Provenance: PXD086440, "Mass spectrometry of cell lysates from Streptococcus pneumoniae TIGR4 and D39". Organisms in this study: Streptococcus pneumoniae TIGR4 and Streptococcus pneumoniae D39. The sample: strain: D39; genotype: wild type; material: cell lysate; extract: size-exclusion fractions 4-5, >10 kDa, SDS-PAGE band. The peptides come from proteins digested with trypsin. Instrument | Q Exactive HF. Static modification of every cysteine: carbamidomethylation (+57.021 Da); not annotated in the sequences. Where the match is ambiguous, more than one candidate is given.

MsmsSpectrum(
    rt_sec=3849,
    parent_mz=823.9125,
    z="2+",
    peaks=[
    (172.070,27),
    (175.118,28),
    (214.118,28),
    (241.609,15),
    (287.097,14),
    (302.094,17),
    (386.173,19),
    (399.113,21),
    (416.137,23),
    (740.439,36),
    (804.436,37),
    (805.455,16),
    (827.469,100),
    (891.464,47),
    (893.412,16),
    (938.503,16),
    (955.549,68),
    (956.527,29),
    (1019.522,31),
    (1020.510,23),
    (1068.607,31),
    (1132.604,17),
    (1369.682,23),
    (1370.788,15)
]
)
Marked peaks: y1 (175.118), y7 (804.436), y8 (891.464), y9 (1019.522), y10 (1132.604), b2 (214.118), b4 (386.173), y7-64 (740.439), y8-64 (827.469), y10-64 (1068.607), int(NGD) (287.097), int(GDE) (302.094), int(NGDE) (416.137)
Proposed peptide: VNGDELQSGVNM[+15.9949]LVR, probability 99%
Precursor mass error: +0.7 ppm
Matched intensity: 61%
Bonds covered: 7 of 14
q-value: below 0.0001
Species: Streptococcus pneumoniae
Measured neutral mass: 1645.810 Da
Residues the ladder does not order: V1-N2, G3-D4, G9-V14